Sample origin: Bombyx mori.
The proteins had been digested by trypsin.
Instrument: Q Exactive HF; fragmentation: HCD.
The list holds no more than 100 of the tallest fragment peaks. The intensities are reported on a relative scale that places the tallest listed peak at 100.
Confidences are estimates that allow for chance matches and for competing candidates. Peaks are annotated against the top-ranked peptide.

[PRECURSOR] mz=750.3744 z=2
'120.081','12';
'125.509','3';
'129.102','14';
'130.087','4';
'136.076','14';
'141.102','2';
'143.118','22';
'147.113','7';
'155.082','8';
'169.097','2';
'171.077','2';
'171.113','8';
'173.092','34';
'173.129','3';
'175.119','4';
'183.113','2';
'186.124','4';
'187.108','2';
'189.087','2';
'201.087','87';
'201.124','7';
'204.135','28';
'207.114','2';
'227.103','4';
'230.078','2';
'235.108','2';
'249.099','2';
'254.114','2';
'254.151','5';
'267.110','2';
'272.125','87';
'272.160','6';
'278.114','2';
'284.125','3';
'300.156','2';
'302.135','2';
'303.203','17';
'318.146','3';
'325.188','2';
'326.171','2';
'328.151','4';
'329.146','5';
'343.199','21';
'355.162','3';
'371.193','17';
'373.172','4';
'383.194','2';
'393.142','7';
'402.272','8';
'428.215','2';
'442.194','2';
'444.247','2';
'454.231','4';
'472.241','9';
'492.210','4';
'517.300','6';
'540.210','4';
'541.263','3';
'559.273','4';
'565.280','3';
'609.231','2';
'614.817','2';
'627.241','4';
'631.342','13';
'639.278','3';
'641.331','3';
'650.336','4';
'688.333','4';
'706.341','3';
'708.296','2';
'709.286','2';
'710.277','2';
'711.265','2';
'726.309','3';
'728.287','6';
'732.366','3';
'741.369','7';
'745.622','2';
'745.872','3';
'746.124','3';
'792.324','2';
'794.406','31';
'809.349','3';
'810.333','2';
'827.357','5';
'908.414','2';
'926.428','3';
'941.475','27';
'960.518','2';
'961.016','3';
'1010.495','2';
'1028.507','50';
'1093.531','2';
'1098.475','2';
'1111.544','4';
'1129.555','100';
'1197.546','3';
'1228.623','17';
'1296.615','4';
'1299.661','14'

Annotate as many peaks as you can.
* 147.113 = y1
* 204.135 = y2
* 303.203 = y3
* 402.272 = y4
* 517.300 = y5
* 631.342 = y6
* 794.406 = y7
* 941.475 = y8
* 1028.507 = y9
* 1129.555 = y10
* 565.280 = y10++
* 1228.623 = y11
* 614.817 = y11++
* 1299.661 = y12
* 650.336 = y12++
* 201.087 = b2
* 272.125 = b3
* 371.193 = b4
* 472.241 = b5
* 559.273 = b6
* 706.341 = b7
* 1098.475 = b10
* 1197.546 = b11
* 1296.615 = b12
* 129.102 = y1-H2O
* 130.087 = y1-NH3
* 186.124 = y2-H2O
* 187.108 = y2-NH3
* 1010.495 = y9-H2O
* 1111.544 = y10-H2O
* 641.331 = y12-H2O++
* 254.114 = b3-H2O
* 454.231 = b5-H2O
* 541.263 = b6-H2O
* 688.333 = b7-H2O
* 173.092 = a2
* 343.199 = a4
* 444.247 = a5
* 741.369 = precursor-H2O++
* 143.118 = AV-CO internal
* 171.077 = TS-H2O internal
* 171.113 = AV internal
* 173.129 = VT-CO internal
* 183.113 = VT-H2O internal
* 189.087 = TS internal
* 201.124 = VT internal
* 207.114 = SF-CO internal
* 230.078 = ND internal
* 235.108 = SF internal
* 254.151 = AVT-H2O internal
* 272.160 = AVT internal
* 278.114 = YN internal
* 300.156 = EAV internal
* 329.146 = NDV internal
* 393.142 = YND internal
* 428.215 = NDVV internal
* 492.210 = YNDV internal
* 540.210 = FYND internal
* 120.081 = imm F
* 136.076 = imm Y

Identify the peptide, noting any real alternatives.
AEAVTSFYNDVVGK (near certain)

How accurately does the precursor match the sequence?
Theory gives m/z 750.3725; the error is then +2.6 ppm.

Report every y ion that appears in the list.
y1, y2, y3, y4, y5, y6, y7, y8, y9, y10, y11 and y12.

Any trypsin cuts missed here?
There are none.

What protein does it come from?
Staphylococcal nuclease domain-containing protein 1 (Tudor-SN, D9N4J4), residues 790 to 803.